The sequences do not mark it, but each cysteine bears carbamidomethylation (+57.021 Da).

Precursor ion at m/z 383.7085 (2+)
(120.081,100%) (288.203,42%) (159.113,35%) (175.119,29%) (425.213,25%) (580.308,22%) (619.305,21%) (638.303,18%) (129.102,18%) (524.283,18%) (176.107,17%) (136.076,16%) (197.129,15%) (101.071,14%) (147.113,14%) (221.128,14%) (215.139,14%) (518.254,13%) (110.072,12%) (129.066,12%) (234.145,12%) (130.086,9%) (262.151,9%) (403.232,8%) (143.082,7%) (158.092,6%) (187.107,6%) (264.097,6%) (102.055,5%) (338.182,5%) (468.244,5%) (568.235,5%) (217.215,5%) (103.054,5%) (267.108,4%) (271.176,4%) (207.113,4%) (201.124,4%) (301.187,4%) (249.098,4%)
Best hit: KAAEYGK
Match probability: 90%
Monoisotopic mass: 765.4021 Da | Error: +0.4 ppm | Share of listed intensity explained: 16% | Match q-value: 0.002 | From protein: Exosome complex component 10 (EXOSC10, Q01780) | Taxon: Homo sapiens | Neutral mass: 765.402 Da
Assigned peaks:
ion	m/z
imm. E	102.055
y1-H2O	129.102
y1-NH3	130.086
imm. Y	136.076
y1	147.113
y2-NH3	187.107
b3	271.176
y6	638.303

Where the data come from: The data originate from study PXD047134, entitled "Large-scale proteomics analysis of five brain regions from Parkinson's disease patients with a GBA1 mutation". Species sampled: Homo sapiens. Recorded for this sample: material: brain tissue; clinical group: idiopathic Parkinson's disease. Digestion was done with trypsin. Recorded with HCD fragmentation (instrument: Q Exactive HF).